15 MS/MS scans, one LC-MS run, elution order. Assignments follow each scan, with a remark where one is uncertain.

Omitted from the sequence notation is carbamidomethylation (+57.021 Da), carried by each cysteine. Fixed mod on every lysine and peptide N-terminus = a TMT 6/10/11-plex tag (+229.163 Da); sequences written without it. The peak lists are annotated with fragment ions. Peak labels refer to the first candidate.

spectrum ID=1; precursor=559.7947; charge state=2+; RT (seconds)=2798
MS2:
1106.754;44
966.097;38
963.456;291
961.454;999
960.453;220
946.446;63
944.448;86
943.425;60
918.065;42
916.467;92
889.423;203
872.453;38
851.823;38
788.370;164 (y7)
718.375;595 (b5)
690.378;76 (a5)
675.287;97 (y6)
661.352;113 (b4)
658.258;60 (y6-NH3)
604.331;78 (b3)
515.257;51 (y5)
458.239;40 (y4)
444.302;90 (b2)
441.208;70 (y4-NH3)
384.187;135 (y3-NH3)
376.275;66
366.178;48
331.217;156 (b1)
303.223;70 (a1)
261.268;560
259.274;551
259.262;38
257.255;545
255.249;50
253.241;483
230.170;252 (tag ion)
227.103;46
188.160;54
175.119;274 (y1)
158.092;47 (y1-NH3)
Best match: TLCGGPER [0.99]
Modifications: only the fixed ones; Explained intensity: 34%; Protein: Integrin beta 1 (MGAL_10B081849, A0A8B6EMG5); Position in protein: 8-15; Organism: Mytilus galloprovincialis

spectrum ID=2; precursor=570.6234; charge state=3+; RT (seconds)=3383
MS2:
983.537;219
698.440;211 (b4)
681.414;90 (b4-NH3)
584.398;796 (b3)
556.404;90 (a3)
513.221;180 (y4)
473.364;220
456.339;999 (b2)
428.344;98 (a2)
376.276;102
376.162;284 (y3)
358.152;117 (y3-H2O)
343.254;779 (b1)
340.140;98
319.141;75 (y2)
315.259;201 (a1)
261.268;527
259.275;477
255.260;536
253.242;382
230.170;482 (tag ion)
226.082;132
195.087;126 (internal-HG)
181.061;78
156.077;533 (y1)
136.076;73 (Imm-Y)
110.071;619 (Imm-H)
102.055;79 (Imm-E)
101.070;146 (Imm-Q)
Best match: LLQNQNEQHGYH [0.99]
Modifications: only the fixed ones; Explained intensity: 68%; Protein: Uncharacterized protein (MGAL_10B086313, A0A8B6H7L9); Position in protein: 1086-1097; Organism: Mytilus galloprovincialis

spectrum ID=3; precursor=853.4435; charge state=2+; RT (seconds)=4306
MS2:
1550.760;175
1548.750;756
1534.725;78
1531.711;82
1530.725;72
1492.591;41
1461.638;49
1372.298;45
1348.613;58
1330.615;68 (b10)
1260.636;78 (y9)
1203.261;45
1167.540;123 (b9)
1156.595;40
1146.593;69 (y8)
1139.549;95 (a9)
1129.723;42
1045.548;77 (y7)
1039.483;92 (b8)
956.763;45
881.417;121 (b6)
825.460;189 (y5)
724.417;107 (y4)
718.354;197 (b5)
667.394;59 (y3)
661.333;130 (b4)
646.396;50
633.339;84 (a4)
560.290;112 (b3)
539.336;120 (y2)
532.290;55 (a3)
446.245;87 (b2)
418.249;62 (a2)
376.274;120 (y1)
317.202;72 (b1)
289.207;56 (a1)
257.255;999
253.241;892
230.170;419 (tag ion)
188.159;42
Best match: SENTGYTGQYK [0.99]
Modifications: only the fixed ones; Explained intensity: 42%; Protein: Tubulin polymerization-promoting protein family member 3 (MGAL_10B070910, A0A8B6EIH5); Position in protein: 161-171; Organism: Mytilus galloprovincialis

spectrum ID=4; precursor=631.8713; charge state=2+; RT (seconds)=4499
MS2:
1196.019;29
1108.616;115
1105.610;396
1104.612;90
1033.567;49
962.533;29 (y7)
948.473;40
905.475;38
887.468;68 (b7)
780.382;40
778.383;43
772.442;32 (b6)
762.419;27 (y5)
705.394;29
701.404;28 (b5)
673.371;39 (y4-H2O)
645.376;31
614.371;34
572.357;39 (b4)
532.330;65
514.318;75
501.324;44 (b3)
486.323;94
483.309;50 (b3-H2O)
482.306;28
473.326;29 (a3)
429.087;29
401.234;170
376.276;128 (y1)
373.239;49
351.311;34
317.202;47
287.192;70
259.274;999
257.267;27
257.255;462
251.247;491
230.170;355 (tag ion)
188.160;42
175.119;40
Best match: ASLAEADK [0.90]
Modifications: only the fixed ones; Explained intensity: 19%

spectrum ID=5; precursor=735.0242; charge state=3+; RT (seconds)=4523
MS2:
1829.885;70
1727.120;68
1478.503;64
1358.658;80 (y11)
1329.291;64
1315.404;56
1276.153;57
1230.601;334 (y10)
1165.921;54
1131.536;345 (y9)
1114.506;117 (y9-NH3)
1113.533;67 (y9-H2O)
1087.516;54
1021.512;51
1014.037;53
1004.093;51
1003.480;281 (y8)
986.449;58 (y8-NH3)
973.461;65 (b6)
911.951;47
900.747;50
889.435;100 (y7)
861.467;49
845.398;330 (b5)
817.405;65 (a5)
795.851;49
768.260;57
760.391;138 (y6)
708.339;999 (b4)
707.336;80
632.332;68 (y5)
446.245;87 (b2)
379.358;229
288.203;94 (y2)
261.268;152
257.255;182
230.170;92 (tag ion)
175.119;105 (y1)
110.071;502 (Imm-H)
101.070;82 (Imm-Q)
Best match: SEFDHQVQNEQQSELR [0.99]
Modifications: only the fixed ones; Explained intensity: 72%; Protein: LTD domain-containing protein (MGAL_10B025541, A0A8B6BUK4); Position in protein: 408-423; Organism: Mytilus galloprovincialis

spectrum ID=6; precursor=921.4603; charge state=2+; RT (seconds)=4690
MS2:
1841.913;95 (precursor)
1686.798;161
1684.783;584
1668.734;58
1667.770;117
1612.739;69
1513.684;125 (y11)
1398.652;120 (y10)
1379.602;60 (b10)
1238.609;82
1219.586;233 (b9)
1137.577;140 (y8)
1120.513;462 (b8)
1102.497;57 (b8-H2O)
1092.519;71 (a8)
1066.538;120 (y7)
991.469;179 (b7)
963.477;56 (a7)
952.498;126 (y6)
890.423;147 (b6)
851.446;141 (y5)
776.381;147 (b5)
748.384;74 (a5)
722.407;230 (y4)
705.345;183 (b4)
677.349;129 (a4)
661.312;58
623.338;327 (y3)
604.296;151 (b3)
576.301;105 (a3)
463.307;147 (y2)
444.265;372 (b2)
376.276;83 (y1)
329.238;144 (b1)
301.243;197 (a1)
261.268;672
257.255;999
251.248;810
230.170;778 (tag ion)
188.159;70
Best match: VDCTANTEVCSK [0.99]
Modifications: only the fixed ones; Explained intensity: 59%; Protein: Protein disulfide-isomerase (MGAL_10B041861, A0A8B6G1S8); Position in protein: 75-86; Organism: Mytilus galloprovincialis

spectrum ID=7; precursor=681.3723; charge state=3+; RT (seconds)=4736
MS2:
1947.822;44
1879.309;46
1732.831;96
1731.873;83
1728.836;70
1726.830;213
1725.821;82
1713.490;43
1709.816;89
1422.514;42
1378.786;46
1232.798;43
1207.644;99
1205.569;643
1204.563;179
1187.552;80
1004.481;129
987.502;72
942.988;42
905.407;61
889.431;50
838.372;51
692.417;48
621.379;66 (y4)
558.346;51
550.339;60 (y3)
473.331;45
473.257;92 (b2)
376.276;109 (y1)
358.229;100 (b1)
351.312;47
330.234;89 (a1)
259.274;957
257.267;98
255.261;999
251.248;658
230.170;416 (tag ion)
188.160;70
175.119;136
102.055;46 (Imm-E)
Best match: QDEGKFEEASSK [0.90]
Modifications: only the fixed ones; Explained intensity: 15%; Protein: Uncharacterized protein (MGAL_10B005827, A0A8B6F6R8); Position in protein: 210-221; Organism: Mytilus galloprovincialis

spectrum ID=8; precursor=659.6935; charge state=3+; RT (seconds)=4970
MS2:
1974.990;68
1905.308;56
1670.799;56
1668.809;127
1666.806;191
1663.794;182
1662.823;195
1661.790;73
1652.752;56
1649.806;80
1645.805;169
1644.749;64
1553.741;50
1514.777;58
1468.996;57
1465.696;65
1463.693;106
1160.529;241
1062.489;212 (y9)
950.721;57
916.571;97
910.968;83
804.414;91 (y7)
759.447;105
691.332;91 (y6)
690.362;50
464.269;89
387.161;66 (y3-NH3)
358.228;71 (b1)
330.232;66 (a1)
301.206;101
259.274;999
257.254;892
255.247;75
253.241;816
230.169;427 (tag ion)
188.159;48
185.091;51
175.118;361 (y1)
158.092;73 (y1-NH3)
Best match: QAEKEELSSLNDR [0.90]
Modifications: only the fixed ones; Explained intensity: 21%; Protein: Lamin B (MGAL_10B030651, A0A8B6EC67); Position in protein: 48-60; Organism: Mytilus galloprovincialis

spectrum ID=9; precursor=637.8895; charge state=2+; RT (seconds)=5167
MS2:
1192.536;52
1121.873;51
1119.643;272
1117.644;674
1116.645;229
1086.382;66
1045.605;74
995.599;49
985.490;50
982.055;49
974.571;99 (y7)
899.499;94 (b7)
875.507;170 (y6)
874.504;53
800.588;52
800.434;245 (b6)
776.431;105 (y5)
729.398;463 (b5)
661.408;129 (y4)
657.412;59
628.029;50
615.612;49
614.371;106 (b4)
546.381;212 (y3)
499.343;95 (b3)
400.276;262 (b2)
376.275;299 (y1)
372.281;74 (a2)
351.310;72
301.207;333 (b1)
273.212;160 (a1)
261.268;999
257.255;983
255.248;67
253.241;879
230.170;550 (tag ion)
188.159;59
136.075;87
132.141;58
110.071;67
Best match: AVVDDAVK [0.99]
Modifications: only the fixed ones; Explained intensity: 40%; Protein: Acetyl-coenzyme A synthetase (MGAL_10B012949, A0A8B6CTX1); Position in protein: 234-241; Organism: Mytilus galloprovincialis

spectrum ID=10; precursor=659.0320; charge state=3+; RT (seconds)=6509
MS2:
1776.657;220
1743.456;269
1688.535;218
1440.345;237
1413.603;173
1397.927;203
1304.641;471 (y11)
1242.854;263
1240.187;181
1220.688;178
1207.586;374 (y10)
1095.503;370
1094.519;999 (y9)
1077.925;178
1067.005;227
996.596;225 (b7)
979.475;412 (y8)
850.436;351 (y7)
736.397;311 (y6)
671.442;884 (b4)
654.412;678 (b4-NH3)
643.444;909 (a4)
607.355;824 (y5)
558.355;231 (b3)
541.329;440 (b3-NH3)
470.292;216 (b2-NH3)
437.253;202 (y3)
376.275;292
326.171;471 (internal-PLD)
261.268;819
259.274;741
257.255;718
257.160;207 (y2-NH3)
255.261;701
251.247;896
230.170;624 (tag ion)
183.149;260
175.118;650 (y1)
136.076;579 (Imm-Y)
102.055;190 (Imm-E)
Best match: RTALPLDENEGIYVR [0.50]; or RTAIPLDENEGIYVR [0.50]
The sequence fits with Ile and with Leu.

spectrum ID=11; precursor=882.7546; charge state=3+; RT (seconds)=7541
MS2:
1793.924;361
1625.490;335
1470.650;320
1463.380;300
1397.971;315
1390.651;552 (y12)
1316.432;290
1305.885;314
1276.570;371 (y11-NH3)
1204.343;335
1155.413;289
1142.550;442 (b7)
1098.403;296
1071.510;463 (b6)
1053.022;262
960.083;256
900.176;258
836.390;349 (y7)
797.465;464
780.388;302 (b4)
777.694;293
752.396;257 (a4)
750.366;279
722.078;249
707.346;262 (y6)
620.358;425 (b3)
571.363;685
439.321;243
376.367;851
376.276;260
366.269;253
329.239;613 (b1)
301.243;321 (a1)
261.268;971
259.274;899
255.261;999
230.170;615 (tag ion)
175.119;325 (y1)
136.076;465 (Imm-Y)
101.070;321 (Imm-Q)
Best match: VYQCYQANPDQTLECSSVVR [0.90]
Modifications: only the fixed ones; Explained intensity: 37%; Protein: Coiled-coil-helix-coiled-coil-helix domain-containing protein 3, mitochondrial (MGAL_10B029209, A0A8B6HGJ1); Position in protein: 126-145; Organism: Mytilus galloprovincialis

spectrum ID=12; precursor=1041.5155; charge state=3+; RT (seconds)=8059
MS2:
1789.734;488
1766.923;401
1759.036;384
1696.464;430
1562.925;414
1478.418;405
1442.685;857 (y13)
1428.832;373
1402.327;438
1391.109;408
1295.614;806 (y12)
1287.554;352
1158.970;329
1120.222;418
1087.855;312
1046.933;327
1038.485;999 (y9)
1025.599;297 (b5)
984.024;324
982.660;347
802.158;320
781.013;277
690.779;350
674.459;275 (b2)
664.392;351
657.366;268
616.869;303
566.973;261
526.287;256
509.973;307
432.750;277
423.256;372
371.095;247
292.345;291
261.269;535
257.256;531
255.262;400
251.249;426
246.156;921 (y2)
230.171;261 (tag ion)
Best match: SKYTSPDGEEQFSAVTQFEATDAR [0.90]
Modifications: only the fixed ones; Explained intensity: 27%; Protein: Aminopeptidase (MGAL_10B019629, A0A8B6D196); Position in protein: 189-212; Organism: Mytilus galloprovincialis

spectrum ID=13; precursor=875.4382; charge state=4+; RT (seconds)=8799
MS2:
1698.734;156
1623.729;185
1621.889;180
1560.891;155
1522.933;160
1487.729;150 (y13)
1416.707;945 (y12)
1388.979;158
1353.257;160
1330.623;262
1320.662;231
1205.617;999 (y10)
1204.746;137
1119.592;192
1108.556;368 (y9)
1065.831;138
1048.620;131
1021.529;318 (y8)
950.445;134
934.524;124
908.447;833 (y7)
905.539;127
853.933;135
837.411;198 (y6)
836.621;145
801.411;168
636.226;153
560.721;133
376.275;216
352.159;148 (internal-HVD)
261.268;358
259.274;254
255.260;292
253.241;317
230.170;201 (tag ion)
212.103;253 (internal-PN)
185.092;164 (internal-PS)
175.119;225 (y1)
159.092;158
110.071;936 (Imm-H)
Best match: QCNFSDRPAELHVDIAPNPSIAQEYIER [0.90]
Modifications: only the fixed ones; Explained intensity: 54%; Protein: Dynein intermediate chain 2, axonemal (MGAL_10B003073, A0A8B6HJV7); Position in protein: 17-44; Organism: Mytilus galloprovincialis

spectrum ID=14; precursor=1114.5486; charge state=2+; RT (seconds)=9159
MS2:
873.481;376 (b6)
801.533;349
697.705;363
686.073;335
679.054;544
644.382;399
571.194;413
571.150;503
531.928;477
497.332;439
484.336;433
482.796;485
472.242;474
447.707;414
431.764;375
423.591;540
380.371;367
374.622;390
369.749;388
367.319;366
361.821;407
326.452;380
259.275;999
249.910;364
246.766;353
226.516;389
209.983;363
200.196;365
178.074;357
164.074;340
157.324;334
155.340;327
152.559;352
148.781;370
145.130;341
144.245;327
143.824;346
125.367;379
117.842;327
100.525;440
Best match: ESQLSVYQPELQDFCR [0.60]

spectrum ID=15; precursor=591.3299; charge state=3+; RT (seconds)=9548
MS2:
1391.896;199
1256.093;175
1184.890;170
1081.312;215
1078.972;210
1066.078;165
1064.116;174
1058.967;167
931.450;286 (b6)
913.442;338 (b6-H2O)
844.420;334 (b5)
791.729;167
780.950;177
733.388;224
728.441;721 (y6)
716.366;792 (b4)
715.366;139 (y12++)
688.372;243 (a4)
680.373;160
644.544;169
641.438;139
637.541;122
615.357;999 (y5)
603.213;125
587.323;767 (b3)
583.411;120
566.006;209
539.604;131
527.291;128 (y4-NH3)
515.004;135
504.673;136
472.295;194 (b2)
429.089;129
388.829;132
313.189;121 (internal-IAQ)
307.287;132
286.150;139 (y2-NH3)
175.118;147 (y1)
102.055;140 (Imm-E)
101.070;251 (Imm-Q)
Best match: LEDEQSLIAQLQR [0.99]
Modifications: only the fixed ones; Explained intensity: 60%; Protein: Myosin heavy chain 6/7 (MGAL_10B042719, A0A8B6H7X6); Position in protein: 2684-2696; Organism: Mytilus galloprovincialis

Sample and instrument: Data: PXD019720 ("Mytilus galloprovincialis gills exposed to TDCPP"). The origin of the sample is Mytilus galloprovincialis. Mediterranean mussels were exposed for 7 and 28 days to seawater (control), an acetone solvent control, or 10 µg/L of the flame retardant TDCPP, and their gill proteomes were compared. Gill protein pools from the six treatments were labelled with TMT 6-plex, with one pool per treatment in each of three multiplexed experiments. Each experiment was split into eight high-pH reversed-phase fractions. Sample details: run type: fraction series; material: gills; mixed conditions: control, solvent control (acetone) and TDCPP 10 µg/L at 7 and 28 days; extract: high pH reversed-phase peptide fraction; fraction: fraction 3. The sample was digested using trypsin. Source instrument: LTQ Orbitrap Elite.